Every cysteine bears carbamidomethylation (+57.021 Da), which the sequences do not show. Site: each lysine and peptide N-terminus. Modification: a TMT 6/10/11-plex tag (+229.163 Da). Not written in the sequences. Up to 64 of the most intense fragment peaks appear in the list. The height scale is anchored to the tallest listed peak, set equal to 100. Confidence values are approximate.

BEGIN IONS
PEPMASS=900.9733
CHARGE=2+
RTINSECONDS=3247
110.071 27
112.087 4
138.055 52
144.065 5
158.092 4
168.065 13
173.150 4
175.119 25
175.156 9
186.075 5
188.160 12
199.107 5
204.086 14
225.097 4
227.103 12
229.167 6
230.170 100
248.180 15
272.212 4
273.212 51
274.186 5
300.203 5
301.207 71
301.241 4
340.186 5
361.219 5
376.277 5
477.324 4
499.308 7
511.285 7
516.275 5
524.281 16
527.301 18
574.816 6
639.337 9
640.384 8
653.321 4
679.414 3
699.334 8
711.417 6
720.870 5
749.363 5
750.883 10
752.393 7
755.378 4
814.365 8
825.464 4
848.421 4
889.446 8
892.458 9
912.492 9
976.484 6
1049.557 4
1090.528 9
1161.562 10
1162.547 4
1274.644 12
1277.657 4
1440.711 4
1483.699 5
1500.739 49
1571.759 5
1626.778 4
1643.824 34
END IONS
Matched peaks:
  175.119 y1 +R
  274.186 y2 +V
  361.219 y3 +S
  524.281 y4 +Y
  653.321 y5 +E
  752.393 y6 +V
  889.446 y7 +H
  976.484 y8 +S
  1090.528 y9 +N
  1161.562 y10 +A
  1274.644 y11 +I
  1500.739 y13 +PE
  750.883 y13++
  301.207 b1 +A
  527.301 b3 +PE
  640.384 b4 +I
  711.417 b5 +A
  825.464 b6 +N
  912.492 b7 +S
  1049.557 b8 +H
  574.816 b9++ +V
  1277.657 b10 +E
  639.337 b10++
  720.870 b11++ +Y
  158.092 y1-NH3
  1483.699 y13-NH3
  516.275 b8-H2O++
  755.378 b12-H2O++
  273.212 a1
  499.308 a3
  892.458 parent-NH3++
  199.107 internal-PE-CO
  225.097 internal-SH
  227.103 internal-PE
  340.186 internal-PEI
  110.071 H immonium
  112.087 R-NH3 immonium
  230.170 intact tag
Top candidate: APEIANSHVEYSVR 0.99
Precursor error: -2.7 ppm | Matched intensity: 69% | Bond coverage: 12 of 13

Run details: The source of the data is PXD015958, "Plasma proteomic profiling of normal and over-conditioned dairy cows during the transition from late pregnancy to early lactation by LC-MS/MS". Sample: Bos taurus. The study asks how the plasma proteome of dairy cows changes during the transition from late pregnancy to early lactation, and whether it differs between over-conditioned (high body condition score) and normal cows. Plasma from 5 cows per group at days -49, +7 and +21 relative to calving was measured by TMT 10plex quantitative proteomics, with a pooled internal standard in each plex. Recorded for this sample: strain: Holstein; material: blood plasma. Cleaved with trypsin. Instrument of acquisition: Q Exactive Plus.